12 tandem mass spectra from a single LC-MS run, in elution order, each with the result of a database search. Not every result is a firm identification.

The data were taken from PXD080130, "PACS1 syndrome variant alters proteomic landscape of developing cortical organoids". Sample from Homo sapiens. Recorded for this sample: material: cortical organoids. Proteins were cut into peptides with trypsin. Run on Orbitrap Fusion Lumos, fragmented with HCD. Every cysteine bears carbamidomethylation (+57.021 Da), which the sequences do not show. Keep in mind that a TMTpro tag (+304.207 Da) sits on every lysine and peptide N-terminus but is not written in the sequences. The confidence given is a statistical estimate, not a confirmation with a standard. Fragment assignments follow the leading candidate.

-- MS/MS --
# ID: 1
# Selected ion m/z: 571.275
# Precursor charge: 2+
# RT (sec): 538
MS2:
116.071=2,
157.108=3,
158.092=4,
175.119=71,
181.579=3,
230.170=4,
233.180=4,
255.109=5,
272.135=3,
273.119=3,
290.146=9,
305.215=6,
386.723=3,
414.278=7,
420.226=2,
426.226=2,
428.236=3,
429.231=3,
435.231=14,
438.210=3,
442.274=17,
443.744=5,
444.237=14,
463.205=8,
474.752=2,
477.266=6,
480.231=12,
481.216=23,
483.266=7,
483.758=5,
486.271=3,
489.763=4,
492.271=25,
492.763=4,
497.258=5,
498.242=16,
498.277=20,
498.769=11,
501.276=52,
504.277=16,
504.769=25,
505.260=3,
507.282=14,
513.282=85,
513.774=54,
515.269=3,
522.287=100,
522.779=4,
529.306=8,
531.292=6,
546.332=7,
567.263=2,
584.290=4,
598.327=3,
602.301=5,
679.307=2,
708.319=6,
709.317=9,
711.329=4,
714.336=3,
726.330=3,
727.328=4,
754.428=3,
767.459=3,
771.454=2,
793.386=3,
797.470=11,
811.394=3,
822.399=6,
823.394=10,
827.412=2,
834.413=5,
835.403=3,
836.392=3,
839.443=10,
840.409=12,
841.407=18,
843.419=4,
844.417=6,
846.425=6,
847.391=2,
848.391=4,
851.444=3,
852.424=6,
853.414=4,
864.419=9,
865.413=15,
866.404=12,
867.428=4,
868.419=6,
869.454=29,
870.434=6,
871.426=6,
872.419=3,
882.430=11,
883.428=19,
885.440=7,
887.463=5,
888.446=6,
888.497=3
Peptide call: no peptide assigned

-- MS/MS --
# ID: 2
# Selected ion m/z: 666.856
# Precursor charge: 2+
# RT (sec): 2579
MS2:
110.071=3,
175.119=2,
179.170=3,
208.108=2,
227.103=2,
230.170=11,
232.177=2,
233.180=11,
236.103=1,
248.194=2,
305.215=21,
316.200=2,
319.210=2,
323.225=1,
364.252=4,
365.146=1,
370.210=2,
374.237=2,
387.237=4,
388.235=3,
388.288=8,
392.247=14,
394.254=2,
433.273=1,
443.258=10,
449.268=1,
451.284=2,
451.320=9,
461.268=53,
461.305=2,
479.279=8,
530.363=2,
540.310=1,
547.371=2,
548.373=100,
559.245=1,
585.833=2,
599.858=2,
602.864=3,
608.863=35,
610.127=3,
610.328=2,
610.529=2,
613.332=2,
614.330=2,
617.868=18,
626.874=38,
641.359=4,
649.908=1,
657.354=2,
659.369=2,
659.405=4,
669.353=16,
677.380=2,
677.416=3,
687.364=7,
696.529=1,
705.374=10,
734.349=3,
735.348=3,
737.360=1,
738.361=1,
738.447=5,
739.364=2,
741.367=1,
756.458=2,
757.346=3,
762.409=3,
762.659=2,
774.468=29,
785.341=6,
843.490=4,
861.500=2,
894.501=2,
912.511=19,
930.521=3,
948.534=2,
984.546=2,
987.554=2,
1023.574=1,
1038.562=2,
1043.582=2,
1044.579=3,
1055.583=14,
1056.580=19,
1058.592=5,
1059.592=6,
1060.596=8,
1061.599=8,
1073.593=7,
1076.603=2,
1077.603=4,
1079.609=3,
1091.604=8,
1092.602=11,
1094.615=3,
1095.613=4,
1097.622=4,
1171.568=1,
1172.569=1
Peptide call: not identified

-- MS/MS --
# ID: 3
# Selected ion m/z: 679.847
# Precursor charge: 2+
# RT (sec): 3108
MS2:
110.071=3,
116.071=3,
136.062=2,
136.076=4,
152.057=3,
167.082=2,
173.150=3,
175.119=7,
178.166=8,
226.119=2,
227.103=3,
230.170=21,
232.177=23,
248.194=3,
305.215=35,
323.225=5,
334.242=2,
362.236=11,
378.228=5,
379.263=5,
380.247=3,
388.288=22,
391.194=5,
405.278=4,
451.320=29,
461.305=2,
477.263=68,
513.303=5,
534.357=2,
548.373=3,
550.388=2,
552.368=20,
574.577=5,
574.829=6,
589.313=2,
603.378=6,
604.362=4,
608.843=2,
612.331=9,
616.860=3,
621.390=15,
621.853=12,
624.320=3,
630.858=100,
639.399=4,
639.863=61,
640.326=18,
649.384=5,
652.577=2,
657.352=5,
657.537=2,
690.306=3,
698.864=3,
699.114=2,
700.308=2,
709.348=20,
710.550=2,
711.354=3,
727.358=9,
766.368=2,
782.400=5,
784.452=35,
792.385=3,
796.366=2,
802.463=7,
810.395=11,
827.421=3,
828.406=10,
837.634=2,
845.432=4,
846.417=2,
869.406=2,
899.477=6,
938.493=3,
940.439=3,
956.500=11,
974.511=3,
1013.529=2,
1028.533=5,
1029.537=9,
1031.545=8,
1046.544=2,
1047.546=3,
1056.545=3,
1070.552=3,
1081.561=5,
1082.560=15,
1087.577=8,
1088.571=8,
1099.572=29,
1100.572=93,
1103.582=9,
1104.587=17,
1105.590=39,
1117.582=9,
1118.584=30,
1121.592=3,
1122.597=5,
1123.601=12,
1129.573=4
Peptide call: unidentified

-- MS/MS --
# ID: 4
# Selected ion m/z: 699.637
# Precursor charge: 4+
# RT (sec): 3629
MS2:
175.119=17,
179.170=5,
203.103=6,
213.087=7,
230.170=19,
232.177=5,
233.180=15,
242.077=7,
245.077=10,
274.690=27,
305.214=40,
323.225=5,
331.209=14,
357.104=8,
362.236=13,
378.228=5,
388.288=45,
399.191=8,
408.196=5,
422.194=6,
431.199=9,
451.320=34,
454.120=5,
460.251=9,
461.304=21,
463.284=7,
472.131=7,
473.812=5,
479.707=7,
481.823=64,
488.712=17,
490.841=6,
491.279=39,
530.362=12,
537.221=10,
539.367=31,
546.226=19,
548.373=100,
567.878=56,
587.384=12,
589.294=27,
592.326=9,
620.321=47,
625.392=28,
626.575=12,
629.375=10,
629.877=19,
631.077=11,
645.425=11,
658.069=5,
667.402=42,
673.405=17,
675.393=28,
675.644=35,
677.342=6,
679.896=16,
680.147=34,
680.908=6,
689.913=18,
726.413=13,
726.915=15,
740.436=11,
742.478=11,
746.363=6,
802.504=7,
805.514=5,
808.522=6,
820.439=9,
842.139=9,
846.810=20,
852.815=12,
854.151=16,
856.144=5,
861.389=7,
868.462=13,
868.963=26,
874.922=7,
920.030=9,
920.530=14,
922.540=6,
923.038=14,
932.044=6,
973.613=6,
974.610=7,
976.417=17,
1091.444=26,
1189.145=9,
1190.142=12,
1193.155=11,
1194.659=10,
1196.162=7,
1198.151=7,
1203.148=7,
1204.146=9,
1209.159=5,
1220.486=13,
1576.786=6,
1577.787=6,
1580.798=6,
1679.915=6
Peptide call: none found

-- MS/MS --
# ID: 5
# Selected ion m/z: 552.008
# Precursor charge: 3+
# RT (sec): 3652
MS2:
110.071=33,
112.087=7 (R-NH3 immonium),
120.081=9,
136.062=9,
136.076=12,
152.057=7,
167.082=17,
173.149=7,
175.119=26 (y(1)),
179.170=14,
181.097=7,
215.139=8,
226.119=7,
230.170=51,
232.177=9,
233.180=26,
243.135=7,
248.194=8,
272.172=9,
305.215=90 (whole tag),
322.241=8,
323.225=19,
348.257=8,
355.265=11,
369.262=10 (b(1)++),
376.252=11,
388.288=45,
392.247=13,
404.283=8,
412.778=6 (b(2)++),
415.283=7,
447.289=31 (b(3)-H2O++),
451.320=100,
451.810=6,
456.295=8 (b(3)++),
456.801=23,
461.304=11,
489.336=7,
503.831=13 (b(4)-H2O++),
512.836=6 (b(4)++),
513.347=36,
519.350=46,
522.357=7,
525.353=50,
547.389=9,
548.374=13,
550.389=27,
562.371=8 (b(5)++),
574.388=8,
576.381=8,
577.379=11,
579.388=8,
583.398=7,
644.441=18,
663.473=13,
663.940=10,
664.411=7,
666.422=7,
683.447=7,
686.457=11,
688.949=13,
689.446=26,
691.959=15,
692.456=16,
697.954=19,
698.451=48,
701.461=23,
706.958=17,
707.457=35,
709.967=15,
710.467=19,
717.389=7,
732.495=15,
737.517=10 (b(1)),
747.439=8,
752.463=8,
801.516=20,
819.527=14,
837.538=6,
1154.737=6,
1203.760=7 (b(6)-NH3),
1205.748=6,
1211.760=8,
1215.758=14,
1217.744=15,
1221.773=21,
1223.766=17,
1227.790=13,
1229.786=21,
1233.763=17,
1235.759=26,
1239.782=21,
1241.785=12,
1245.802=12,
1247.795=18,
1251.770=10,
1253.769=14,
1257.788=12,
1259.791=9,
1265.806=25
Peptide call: KSSLVPSTAR - weak

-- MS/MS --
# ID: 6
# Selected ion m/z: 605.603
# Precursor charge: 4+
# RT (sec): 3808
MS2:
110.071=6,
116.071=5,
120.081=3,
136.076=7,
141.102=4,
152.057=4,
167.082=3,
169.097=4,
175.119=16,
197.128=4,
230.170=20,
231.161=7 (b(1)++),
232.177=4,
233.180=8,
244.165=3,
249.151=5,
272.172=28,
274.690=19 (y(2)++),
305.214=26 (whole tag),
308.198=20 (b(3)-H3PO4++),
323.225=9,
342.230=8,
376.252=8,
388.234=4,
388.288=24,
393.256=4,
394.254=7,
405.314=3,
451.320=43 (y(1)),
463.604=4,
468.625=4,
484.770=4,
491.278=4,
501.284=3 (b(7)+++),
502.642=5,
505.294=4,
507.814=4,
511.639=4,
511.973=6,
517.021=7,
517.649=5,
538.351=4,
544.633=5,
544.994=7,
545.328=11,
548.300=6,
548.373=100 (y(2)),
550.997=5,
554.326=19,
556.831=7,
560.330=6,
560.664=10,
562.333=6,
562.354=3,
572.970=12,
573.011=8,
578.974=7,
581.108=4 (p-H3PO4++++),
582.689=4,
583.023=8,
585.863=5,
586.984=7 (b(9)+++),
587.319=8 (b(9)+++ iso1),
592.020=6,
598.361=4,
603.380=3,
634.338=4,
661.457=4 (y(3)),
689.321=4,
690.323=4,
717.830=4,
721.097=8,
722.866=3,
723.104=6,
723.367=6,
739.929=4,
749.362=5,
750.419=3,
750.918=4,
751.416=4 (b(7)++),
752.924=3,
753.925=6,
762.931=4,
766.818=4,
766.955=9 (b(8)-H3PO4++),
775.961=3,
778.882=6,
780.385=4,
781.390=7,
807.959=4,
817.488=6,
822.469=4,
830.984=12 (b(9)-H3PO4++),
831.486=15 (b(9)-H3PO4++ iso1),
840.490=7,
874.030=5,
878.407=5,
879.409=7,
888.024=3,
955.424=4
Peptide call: RAT[Phospho]LKENEQIPK - strong

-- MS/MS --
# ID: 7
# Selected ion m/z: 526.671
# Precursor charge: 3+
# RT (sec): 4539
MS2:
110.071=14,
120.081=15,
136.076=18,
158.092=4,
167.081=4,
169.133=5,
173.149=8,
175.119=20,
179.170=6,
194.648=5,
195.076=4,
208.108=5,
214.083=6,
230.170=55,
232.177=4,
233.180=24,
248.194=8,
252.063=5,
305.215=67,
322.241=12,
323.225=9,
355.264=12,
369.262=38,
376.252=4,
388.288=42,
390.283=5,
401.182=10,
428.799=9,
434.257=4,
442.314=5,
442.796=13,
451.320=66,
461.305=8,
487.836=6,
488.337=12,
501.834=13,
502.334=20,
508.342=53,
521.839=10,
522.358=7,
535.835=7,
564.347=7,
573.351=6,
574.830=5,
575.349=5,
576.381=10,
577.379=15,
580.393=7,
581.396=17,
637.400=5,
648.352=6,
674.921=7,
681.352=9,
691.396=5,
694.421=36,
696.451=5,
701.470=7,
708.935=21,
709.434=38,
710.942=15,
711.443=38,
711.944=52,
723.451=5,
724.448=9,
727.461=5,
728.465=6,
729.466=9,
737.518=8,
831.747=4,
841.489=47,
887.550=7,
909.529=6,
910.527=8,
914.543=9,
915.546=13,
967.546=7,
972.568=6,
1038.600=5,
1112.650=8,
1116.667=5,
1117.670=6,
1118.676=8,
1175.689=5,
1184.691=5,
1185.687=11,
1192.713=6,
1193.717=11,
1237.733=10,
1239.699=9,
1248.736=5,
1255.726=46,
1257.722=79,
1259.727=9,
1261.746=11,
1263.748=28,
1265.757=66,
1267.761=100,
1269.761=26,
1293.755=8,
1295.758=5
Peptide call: no peptide assigned

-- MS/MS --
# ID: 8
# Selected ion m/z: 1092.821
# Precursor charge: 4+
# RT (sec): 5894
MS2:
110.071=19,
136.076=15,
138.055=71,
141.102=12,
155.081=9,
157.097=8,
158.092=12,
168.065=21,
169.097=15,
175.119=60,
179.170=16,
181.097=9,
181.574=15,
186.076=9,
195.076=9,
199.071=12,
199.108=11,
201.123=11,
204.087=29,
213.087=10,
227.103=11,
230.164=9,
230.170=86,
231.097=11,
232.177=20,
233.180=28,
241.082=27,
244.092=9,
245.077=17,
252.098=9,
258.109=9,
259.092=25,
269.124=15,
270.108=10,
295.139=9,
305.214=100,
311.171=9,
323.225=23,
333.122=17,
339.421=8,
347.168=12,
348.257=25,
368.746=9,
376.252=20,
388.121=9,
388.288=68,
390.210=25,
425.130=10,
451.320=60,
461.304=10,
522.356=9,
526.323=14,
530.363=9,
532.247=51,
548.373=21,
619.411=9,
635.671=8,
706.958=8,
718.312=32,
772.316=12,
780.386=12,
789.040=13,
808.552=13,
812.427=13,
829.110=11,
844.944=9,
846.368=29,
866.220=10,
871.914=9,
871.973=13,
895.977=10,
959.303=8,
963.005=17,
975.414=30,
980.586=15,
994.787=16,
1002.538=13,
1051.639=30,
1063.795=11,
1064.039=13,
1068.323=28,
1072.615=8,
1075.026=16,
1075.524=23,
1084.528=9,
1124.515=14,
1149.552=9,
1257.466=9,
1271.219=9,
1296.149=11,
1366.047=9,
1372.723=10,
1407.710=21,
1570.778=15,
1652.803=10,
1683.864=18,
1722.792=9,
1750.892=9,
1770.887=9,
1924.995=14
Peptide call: unknown

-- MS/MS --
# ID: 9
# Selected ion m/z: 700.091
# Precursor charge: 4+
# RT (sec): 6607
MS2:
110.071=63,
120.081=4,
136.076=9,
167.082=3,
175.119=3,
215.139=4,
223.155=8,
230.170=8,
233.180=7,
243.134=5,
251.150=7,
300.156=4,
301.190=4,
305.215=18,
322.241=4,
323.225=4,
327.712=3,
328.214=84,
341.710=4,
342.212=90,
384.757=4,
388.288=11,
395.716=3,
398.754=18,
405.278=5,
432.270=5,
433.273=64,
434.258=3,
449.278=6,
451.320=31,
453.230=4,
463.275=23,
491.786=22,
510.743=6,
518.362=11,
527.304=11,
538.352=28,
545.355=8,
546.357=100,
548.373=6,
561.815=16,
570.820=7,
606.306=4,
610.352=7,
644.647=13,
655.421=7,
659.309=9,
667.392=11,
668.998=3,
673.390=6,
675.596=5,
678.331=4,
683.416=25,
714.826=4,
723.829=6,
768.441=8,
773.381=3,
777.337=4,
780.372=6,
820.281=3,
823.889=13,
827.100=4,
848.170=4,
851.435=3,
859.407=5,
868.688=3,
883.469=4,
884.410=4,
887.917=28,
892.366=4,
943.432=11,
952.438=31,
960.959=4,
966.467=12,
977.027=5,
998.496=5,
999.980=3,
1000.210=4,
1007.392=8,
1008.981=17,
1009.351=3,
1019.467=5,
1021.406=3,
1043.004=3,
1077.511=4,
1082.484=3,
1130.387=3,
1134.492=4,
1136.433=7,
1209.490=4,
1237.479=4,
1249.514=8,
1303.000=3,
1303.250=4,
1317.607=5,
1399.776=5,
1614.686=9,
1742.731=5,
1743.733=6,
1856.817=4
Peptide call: unknown

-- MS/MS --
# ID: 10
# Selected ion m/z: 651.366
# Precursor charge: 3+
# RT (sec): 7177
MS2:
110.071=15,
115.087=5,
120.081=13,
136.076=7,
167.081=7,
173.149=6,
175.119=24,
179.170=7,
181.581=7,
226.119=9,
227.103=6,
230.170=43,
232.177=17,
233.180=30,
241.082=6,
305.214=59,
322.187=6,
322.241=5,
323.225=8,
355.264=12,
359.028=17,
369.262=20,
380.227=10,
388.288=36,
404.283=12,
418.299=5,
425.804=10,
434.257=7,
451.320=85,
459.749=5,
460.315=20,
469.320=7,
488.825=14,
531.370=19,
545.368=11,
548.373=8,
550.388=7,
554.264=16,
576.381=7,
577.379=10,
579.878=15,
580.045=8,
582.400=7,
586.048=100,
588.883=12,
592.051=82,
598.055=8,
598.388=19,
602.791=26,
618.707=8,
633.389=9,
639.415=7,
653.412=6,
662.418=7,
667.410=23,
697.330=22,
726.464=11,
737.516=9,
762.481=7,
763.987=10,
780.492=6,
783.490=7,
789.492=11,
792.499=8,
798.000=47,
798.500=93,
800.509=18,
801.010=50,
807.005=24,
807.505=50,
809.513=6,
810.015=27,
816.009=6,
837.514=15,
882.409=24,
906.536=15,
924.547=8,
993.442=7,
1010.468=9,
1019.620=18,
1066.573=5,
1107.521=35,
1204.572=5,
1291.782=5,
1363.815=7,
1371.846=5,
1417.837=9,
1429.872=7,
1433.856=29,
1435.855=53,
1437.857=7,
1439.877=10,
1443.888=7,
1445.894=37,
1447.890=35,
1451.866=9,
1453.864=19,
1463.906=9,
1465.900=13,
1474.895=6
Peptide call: no confident match

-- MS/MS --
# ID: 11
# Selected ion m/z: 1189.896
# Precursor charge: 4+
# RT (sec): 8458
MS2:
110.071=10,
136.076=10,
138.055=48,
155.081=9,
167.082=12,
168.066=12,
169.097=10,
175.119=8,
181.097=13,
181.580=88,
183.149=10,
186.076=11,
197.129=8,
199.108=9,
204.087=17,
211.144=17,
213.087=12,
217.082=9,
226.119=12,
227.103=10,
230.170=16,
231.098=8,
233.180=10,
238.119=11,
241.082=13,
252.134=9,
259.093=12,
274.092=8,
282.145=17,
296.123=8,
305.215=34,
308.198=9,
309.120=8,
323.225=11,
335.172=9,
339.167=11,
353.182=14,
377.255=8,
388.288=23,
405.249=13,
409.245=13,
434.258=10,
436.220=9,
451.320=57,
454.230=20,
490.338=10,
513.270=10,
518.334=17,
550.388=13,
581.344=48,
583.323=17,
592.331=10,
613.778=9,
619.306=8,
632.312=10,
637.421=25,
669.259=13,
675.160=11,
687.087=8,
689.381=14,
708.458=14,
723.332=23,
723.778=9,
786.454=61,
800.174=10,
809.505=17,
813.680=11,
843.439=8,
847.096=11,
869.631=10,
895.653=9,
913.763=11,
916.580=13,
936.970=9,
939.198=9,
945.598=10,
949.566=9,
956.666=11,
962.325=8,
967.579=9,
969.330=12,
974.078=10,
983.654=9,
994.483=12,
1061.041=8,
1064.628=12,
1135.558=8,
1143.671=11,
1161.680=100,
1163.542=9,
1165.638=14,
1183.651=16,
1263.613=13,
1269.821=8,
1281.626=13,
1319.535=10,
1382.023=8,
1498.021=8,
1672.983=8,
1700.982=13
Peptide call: not identified

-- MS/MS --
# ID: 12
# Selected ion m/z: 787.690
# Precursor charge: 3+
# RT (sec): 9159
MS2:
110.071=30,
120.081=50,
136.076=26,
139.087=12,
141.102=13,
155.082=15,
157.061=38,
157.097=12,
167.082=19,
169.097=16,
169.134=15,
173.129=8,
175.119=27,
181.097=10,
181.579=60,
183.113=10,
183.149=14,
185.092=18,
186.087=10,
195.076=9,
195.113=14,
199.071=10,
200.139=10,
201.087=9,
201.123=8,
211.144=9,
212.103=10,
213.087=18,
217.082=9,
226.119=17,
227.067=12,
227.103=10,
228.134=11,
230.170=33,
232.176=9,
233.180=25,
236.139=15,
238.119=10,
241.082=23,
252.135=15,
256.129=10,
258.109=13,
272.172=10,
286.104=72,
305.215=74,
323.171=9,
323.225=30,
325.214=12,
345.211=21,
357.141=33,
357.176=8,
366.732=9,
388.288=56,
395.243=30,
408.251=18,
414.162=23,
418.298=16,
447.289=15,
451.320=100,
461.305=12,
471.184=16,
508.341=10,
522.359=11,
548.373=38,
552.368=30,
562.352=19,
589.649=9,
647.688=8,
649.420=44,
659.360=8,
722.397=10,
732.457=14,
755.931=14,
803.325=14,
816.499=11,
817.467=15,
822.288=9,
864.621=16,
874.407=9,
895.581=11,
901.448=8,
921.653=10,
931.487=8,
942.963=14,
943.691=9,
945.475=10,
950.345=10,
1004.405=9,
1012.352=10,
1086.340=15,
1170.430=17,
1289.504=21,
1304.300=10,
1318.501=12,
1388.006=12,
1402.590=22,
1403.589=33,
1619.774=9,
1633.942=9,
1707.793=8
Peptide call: not identified